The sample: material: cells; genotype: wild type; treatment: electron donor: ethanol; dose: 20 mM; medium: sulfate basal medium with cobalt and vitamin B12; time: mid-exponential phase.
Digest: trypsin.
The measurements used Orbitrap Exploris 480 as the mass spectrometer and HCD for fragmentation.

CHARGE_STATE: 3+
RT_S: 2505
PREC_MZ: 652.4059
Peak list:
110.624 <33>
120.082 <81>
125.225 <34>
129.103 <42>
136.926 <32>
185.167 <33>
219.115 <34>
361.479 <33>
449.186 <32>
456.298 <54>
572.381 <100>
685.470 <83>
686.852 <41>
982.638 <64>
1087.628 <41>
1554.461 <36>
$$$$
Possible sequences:
1. KLVLSFAVDPSIIGGVVLK - low, 60%
Annotated peaks: 572.381 -> y6 | 685.470 -> y7 | 982.638 -> y10 | 129.103 -> y1-H2O | 219.115 -> FA internal | 120.082 -> imm. F